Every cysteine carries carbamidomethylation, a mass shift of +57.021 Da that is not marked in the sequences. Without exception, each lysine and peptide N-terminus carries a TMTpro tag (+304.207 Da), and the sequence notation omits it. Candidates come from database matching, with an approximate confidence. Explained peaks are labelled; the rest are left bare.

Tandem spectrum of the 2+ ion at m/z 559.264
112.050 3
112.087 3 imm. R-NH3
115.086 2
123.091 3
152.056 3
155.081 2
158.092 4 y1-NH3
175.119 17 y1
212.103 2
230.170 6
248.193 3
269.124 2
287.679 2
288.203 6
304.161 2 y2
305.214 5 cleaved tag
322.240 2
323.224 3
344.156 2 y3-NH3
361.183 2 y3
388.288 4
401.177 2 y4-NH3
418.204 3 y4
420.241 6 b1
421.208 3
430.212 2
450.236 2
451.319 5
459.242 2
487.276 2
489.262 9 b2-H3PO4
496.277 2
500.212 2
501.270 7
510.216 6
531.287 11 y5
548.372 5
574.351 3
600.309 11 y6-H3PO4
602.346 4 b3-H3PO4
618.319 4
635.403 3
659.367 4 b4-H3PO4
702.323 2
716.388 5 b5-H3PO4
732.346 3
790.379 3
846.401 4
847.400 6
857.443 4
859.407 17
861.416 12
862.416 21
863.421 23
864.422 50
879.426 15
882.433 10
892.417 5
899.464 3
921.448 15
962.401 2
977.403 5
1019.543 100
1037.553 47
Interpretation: DS[Phospho]LGGER (0.99)
Modifications: phosphorylation on S2
Chemical formula: C36[13C]7H74N11[15N]2O19P
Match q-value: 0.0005
Measured neutral mass: 1116.513 Da

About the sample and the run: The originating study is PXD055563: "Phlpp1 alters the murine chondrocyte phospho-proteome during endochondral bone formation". Species of origin: Mus musculus. Digest: trypsin. Tandem mass spectra were obtained on Orbitrap Fusion Lumos.